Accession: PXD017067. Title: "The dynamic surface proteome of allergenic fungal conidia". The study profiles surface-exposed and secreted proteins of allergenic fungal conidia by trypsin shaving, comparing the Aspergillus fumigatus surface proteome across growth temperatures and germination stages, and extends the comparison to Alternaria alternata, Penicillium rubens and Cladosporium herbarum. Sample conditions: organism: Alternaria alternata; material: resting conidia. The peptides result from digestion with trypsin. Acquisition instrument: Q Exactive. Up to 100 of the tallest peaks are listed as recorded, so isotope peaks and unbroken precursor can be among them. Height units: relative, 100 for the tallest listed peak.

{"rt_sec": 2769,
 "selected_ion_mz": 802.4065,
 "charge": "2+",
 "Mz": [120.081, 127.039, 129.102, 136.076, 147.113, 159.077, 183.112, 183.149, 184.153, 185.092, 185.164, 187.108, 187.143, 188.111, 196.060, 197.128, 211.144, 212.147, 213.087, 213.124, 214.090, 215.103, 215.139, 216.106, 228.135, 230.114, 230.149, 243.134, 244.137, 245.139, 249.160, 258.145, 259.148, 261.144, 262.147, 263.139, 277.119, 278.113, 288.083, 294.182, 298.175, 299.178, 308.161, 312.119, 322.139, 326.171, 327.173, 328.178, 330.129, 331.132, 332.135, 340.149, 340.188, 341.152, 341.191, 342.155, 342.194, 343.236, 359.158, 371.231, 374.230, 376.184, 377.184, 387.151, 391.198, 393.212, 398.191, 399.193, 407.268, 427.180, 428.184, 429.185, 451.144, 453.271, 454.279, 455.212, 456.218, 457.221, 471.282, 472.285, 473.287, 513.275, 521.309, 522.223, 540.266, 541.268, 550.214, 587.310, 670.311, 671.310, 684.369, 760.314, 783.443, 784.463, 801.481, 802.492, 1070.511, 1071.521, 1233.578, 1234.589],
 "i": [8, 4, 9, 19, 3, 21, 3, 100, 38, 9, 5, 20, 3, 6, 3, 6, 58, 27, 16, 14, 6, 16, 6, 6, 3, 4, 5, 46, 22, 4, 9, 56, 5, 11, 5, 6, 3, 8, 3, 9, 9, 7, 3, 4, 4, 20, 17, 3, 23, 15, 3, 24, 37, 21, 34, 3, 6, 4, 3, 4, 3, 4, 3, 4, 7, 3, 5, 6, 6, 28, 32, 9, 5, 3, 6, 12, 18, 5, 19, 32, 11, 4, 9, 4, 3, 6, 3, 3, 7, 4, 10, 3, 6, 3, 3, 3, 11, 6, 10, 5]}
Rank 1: TGVIYGDDVYNLFK (confidence 99%)
Modified residues: none
Precursor mass error: +3.4 ppm
Cleavages seen: 10 of 13
Precursor neutral mass: 1602.798 Da
Order not shown by the fragments: T1-G2, G6-D8
Fragment ions:
147.113  y(1)
294.182  y(2)
407.268  y(3)
521.309  y(4)
684.369  y(5)
783.443  y(6)
1070.511  y(9)
1233.578  y(10)
159.077  b(2)
258.145  b(3)
371.231  b(4)
129.102  y(1)-H2O
230.149  a(3)
343.236  a(4)
288.083  GDD internal
330.129  DDV internal
377.184  VYN internal
387.151  GDDV internal
391.198  YNL internal
451.144  YGDD internal
120.081  imm F
136.076  imm Y
259.148  b(3) isotope
1071.521  y(9) isotope
1234.589  y(10) isotope